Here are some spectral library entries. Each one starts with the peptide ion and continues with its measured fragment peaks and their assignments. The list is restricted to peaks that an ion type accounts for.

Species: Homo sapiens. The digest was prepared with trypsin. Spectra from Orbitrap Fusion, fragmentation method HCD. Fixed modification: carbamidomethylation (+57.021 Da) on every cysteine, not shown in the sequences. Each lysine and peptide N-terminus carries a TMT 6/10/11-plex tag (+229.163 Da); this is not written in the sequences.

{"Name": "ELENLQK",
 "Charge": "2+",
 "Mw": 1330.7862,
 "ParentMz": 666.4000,
 "mz": [230.169, 331.216, 357.178, 359.211, 376.275, 444.300, 472.296, 504.335, 573.343, 601.337, 617.415, 657.891, 687.388, 715.382, 731.453, 828.468, 860.499, 928.527, 956.520, 973.585],
 "rel": [100, 19, 6, 51, 37, 7, 20, 25, 12, 28, 15, 8, 7, 42, 23, 25, 16, 6, 16, 18],
 "ann": ["cleaved tag", "a1", "internal LEN", "b1", "y1", "a2", "b2", "y2", "a3", "b3", "y3", "prec-NH3(2+)", "a4", "b4", "y4", "b5", "y5", "a6", "b6", "y6"]}
Assignment confidence: 99%

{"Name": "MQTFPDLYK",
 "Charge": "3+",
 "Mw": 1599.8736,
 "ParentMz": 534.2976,
 "mz": [136.075, 230.169, 376.275, 461.272, 489.268, 506.292, 539.337, 652.422, 749.434, 767.448, 949.461],
 "rel": [59, 58, 86, 8, 44, 8, 100, 37, 7, 56, 33],
 "ann": ["imm Y", "cleaved tag", "y1", "a2", "b2", "y6(2+)", "y2", "y3", "y4-H2O", "y4", "b6"]}
Assignment confidence: 99%